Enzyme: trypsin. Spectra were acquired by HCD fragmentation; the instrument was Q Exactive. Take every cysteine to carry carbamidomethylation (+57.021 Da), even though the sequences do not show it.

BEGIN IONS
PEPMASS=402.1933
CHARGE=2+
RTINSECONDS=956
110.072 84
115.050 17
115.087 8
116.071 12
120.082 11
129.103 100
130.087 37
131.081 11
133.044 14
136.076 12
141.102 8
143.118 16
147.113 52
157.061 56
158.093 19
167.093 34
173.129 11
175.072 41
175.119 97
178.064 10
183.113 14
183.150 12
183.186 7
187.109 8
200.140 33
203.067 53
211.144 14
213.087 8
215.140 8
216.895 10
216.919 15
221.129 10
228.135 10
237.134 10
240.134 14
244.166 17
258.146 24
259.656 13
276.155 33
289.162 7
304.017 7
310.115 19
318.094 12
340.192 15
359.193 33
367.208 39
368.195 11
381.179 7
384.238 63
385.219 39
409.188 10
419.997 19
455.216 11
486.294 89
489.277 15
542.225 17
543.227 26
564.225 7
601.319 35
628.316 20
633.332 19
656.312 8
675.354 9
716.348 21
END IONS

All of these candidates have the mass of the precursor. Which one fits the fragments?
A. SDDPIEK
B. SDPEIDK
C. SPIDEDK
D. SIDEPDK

Answer A: SDDPIEK.

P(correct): 98%
Marked peaks: 129.103 y1-H2O; 130.087 y1-NH3; 147.113 y1; 175.072 a2; 203.067 b2; 258.146 y2-H2O; 276.155 y2; 318.094 b3; 455.216 int. DPIE; 486.294 y4; 601.319 y5; 716.348 y6